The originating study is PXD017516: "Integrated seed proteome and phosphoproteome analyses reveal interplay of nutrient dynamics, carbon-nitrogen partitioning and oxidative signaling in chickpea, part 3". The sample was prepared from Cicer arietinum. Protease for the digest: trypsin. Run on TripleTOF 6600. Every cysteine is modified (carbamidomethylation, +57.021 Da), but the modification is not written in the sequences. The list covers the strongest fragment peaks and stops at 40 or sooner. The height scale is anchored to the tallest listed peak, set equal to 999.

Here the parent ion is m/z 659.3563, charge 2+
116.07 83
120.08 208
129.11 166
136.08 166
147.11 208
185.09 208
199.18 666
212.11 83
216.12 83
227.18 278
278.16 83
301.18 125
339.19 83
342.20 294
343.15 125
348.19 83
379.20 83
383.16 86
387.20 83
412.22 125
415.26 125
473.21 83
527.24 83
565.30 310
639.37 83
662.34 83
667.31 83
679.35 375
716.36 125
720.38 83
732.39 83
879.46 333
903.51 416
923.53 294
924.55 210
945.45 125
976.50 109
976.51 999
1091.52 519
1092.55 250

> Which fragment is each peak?
147.11: y1 +K, 565.30: y5, 679.35: y6 +N, 879.46: y8 +SL, 976.51: y9 +P, 227.18: b2 +II, 342.20: b3 +D, 639.37: b6 +PSL, 199.18: a2, 185.09: internal PS, 412.22: internal PSLN, 136.08: imm Y

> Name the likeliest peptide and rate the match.
1. IIDPSLNPSYAK, very high

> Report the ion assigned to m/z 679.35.
m/z 679.35 represents y6, namely the last 6 residues (NPSYAK), charge 1+.

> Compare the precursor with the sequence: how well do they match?
Theory gives m/z 659.3561; the error is then +0.3 ppm.

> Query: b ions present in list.
b2, b3 and b6.